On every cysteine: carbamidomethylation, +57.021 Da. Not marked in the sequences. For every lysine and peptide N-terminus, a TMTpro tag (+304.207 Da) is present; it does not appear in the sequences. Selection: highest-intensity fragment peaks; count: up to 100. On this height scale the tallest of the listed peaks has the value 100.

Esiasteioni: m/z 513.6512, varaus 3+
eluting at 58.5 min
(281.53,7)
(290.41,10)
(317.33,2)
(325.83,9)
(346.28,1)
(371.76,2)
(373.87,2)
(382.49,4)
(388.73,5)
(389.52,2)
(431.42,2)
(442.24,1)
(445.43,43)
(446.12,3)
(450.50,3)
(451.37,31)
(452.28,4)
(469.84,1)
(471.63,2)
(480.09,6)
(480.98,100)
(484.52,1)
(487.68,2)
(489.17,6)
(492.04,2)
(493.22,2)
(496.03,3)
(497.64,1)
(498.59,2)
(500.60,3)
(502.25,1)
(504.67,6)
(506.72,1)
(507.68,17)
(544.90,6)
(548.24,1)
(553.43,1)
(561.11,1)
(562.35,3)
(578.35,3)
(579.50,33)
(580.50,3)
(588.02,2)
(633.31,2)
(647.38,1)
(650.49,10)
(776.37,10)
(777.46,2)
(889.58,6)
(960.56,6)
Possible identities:
- LTQELAQK: confident
Modified residues: only the fixed ones; Elemental formula: C56[13C]14H121N13[15N]4O20; Monoisotopic mass: 1537.9325 Da; Explained intensity: 80%; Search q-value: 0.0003; Source protein: Zinc finger CCCH domain-containing protein 7A (ZC3H7A, Q8IWR0); Observed mass: 1537.932 Da; Stretches of unproven order: L1-E4
Peak labels: y2²⁺ (290.41), y3²⁺ (325.83), y4²⁺ (382.49), b4²⁺ (388.73), b5²⁺ (445.43), y1 (451.37), y1 iso1 (452.28), b6²⁺ (480.98), prec-H2O³⁺ (507.68), b7²⁺ (544.90), y2-NH3 (562.35), y2 (579.50), y2 iso1 (580.50), y3 (650.49), b4 (776.37), b4 iso1 (777.46), b5 (889.58), b6 (960.56)

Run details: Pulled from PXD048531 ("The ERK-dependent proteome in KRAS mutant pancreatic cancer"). Sample from Homo sapiens. Conditions of this sample: material: cultured cells; health: pancreatic ductal adenocarcinoma (KRAS mutant); extract: total peptides (global proteome); multiplexed conditions: SCH772984 1 uM vs vehicle (DMSO), 1 h and 24 h; fraction: 8. Digest: trypsin. Instrument: Orbitrap Fusion Lumos (fragmentation by CID). Low-resolution MS/MS; allow 0.5 m/z on fragment masses.